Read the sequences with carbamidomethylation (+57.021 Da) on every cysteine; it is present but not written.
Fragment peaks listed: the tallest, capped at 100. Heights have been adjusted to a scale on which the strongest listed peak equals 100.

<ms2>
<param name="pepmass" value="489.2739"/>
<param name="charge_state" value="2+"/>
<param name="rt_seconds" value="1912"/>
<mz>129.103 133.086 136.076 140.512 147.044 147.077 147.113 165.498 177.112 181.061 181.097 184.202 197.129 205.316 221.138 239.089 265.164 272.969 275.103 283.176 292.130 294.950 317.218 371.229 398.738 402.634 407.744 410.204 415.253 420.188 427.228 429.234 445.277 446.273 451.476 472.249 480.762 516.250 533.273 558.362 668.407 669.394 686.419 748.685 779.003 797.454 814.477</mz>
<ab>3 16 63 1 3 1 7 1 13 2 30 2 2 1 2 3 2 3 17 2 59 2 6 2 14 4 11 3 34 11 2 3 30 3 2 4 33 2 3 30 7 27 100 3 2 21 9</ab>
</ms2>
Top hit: YQQLGAGLK (almost certain, 99%)
Modifications: none; Elemental formula: C44H72N12O13; Monoisotopic mass: 976.5342 Da; Mass error: -1.0 ppm; Protein: BMP/retinoic acid-inducible neural-specific protein 2 (BRINP2, Q9C0B6); Species: Homo sapiens; Measured neutral mass: 976.533 Da
Explained peaks: y1 = 147.113, y3 = 317.218, y5 = 445.277, y6 = 558.362, y7 = 686.419, y8 = 814.477, y8(2+) = 407.744, b2 = 292.130, b3 = 420.188, b4 = 533.273, y1-H2O = 129.103, y4-NH3 = 371.229, y7-NH3 = 669.394, y8-NH3 = 797.454, b2-NH3 = 275.103, b4-NH3 = 516.250, precursor-NH3(2+) = 480.762, int(QQLG) = 427.228, immonium Y = 136.076

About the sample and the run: Organism: Homo sapiens. For digestion, trypsin was used. Fragmentation was done with HCD.